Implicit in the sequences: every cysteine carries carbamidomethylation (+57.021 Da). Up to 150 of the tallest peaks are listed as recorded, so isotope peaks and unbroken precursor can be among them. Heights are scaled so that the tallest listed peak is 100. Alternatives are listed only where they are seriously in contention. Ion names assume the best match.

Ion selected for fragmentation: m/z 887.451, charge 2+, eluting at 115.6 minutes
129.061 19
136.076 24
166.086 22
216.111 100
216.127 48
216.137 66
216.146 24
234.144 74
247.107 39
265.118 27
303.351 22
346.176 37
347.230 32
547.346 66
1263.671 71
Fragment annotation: 234.14 is y2 | 347.23 is y3 | 547.35 is y5 | 1263.67 is y12 | 265.12 is b2 | 216.14 is y2-H2O | 247.11 is b2-H2O | 346.18 is b3-H2O | 136.08 is Imm-Y
Potential peptides:
#1 YTVM(+15.99)SSSEQVVSIISK	highly likely, 90%
Formula: C76H128N18O28S
Calculated mass: 1772.8866 Da
Explained intensity: 65%
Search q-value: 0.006
Protein match: Transcriptional regulator (NAMH_0497, B9L8F7)
Protein positions: 228-243

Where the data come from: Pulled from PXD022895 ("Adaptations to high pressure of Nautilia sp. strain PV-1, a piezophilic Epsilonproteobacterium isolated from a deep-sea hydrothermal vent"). Species sampled: Nautilia sp. PV-1. The enzyme used for digestion was trypsin. Note that the instrument was Q Exactive HF.